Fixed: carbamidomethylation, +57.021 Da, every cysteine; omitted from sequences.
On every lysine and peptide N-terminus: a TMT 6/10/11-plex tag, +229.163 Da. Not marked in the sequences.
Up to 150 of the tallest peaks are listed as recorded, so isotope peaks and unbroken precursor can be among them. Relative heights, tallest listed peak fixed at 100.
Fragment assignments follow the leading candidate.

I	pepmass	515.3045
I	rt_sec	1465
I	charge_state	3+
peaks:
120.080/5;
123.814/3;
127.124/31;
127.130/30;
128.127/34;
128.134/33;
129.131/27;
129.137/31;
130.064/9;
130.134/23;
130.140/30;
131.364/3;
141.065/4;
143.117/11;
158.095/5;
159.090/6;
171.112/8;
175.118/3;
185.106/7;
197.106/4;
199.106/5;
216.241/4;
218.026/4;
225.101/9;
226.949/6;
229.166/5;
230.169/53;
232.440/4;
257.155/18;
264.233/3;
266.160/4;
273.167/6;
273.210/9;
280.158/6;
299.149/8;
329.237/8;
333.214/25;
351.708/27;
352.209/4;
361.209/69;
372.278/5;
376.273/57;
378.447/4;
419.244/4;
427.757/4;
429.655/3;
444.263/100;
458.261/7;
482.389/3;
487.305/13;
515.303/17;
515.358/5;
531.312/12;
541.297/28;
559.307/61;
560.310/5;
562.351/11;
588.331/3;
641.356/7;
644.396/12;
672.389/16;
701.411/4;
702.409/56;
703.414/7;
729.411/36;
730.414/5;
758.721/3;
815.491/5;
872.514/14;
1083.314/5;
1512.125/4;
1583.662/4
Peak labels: y1 +K at 376.273; y2 +W at 562.351; y4 +GT[Dehydrated] at 702.409; y4++ at 351.708; y5 +L at 815.491; y6 +G at 872.514; b1 +M at 361.209; b2 +P at 458.261; b3 +T at 559.307; b4 +L at 672.389; b5 +G at 729.411; y2-NH3++ at 273.167; y6-H2O++ at 427.757; b3-H2O at 541.297; a1 at 333.214; a3 at 531.312; a4 at 644.396; parent+++ at 515.303; internal-GT[Dehydrated] at 141.065; internal-LG-CO at 143.117; internal-LG at 171.112; internal-PT at 199.106; Imm-W at 159.090; whole tag at 230.169; reporter ion at 127.124; reporter ion at 127.130; reporter ion at 128.127; reporter ion at 128.134; reporter ion at 129.131; reporter ion at 129.137; reporter ion at 130.134; reporter ion at 130.140; y4++ iso1 at 352.209; b3 iso1 at 560.310; y4 iso1 at 703.414; b5 iso1 at 730.414
Possible identities:
1. MPTLGLGT[Dehydrated]WK [90%]
Modified residues: dehydration on T8
Bond coverage: 8 of 9
Measured neutral mass: 1542.892 Da
Order taken from the database: G7-T8

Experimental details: They suggest casein labelled with tandem mass tags (TMT) and measured in four runs, possibly as a method or standard test. The proteins were cleaved with trypsin. Precursor fragmentation: HCD.